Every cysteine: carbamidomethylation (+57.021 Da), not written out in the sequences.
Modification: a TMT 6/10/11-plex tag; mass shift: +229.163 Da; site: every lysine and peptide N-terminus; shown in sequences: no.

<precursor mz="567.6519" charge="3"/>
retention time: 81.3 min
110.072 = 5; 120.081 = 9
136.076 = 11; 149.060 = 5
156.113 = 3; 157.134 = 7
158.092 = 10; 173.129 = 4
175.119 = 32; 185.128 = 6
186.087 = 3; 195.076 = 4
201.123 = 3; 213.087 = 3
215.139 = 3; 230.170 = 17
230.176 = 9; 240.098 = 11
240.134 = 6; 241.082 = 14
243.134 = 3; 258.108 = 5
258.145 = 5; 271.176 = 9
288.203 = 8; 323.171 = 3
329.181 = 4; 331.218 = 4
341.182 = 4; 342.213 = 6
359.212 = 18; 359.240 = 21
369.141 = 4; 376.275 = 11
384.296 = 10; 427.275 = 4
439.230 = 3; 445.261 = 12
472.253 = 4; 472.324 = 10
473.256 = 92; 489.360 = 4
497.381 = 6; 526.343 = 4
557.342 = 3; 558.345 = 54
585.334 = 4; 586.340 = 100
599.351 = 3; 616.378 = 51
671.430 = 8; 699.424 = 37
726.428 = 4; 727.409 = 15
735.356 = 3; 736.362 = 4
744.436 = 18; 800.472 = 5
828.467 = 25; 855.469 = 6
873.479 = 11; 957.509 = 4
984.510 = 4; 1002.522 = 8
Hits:
#1 ENLLEEQGSIALR (confident)
Calculated monoisotopic mass: 1699.9308 Da; Precursor mass error: +1.8 ppm; Share of listed intensity explained: 83%; Bond coverage: 11 of 12; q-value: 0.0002; From protein: Spectrin alpha chain, non-erythrocytic 1 (SPTAN1, Q13813); Residues: 1033-1045; Protein's organism: Homo sapiens; Observed mass: 1699.934 Da
Ion assignments:
157.134	internal IA-CO
158.092	y1-NH3+
173.129	internal SI-CO
175.119	y1+
185.128	internal IA
186.087	internal QG
201.123	internal SI
215.139	internal LE-CO
230.170	cleaved tag
240.098	internal EQ-H2O
240.134	internal GSI-H2O
243.134	internal LE
258.108	internal EQ
258.145	internal GSI
271.176	y2-NH3+
288.203	y2+
329.181	internal GSIA
331.218	a1+
342.213	y3-NH3+
359.212	b1+
359.240	y3+
445.261	a2+
472.324	y4+
473.256	b2+
558.345	a3+
586.340	b3+
599.351	y6-NH3+
616.378	y6+
671.430	a4+
699.424	b4+
726.428	y7-H2O+
727.409	y7-NH3+
744.436	y7+
800.472	a5+
828.467	b5+
855.469	y8-H2O+
873.479	y8+
957.509	b6+
984.510	y9-H2O+
1002.522	y9+

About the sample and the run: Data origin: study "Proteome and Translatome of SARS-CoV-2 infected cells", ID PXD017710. The sample originates from Homo sapiens. Experimental condition: run type: fraction series; material: cells; fraction: 3. Digestion of the proteins employed trypsin. For these measurements the instrument was Q Exactive HF and fragmentation was done by HCD.